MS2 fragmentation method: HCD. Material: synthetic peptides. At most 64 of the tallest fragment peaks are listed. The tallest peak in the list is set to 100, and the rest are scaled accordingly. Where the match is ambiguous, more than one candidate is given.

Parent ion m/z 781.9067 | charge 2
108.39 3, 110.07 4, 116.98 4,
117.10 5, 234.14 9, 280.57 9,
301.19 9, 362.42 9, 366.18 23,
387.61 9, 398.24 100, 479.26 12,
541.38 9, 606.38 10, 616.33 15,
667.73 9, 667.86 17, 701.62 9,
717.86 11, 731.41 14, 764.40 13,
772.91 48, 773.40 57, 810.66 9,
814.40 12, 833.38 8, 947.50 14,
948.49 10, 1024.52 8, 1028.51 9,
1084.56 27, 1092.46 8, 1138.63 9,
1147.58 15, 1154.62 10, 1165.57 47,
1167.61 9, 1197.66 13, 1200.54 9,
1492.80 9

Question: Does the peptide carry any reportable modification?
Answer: No.

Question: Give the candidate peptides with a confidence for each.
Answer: {"EVHLHSEPVHPPGK": "secure"}

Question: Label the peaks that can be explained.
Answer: 301.19 -> y3, 398.24 -> y4, 731.41 -> y7, 947.50 -> y9, 1084.56 -> y10, 1197.66 -> y11, 667.86 -> y12²⁺, 366.18 -> b3, 479.26 -> b4, 616.33 -> b5, 1028.51 -> b9, 1165.57 -> b10, 1147.58 -> b10-H2O, 772.91 -> p-H2O²⁺, 773.40 -> p-NH3²⁺, 110.07 -> imm(H)

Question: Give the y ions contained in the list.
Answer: y3, y4, y7, y9, y10, y11 and y12.

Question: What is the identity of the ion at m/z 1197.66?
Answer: m/z 1197.66 is labelled y11, which refers to the last 11 residues (LHSEPVHPPGK), charge 1+.

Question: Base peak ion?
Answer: m/z 398.24 is due to y4, that is, the last 4 residues (PPGK), charge 1+.

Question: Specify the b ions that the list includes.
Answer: b3, b4, b5, b9 and b10.